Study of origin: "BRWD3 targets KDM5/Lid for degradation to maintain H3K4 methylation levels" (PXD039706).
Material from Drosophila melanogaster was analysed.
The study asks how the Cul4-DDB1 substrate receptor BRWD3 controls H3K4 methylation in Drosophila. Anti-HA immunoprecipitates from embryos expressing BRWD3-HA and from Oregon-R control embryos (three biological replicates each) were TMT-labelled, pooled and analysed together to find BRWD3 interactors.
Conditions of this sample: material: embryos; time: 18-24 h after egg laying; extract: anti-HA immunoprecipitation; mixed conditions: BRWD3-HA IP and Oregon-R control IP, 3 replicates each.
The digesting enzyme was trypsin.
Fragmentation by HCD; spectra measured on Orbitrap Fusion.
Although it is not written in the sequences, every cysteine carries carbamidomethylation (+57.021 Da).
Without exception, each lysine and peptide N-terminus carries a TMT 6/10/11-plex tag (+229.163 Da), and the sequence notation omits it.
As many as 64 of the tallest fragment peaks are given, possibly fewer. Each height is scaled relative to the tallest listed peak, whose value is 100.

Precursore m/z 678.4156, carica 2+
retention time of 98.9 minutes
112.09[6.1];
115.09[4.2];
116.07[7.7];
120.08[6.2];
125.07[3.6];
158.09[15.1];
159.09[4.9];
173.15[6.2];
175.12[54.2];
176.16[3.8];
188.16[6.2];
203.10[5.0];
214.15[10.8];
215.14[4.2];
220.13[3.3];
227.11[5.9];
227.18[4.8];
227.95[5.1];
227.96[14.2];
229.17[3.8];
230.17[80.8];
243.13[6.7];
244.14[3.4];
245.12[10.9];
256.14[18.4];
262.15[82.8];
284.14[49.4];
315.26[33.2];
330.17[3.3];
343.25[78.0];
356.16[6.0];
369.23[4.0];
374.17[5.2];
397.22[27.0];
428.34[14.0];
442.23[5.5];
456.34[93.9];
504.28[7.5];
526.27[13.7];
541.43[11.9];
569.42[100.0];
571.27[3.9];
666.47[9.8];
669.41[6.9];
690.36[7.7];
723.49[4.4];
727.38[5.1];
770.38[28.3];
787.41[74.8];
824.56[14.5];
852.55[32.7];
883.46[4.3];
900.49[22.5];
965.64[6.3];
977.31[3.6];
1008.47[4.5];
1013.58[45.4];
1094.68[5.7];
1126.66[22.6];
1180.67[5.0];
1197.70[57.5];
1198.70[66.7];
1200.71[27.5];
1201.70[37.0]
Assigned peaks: 112.09 imm(R-NH3), 158.09 y1-NH3, 159.09 imm(W), 175.12 y1, 215.14 int. LE-CO, 227.18 int. LL, 230.17 intact tag, 243.13 int. LE, 244.14 y2-H2O, 245.12 y2-NH3, 256.14 int. PW-CO, 262.15 y2, 284.14 int. PW, 315.26 a1, 330.17 int. LES, 343.25 b1, 374.17 y3-NH3, 397.22 int. LPW, 428.34 a2, 456.34 b2, 504.28 y4, 526.27 int. PWLE, 541.43 a3, 569.42 b3, 666.47 b4, 669.41 precursor-H2O^2, 690.36 y5, 770.38 y6-NH3, 787.41 y6, 824.56 a5, 852.55 b5, 883.46 y7-NH3, 900.49 y7, 965.64 b6, 1013.58 y8, 1094.68 b7
Candidate peptides:
- LLLPWLESR | 99%
Modified residues: only the fixed ones
Monoisotopic mass: 1354.8176 Da
Mass error: -0.7 ppm
From protein: Clathrin heavy chain (Chc, P29742)
Position in protein: 858-866
Stretches of unproven order: none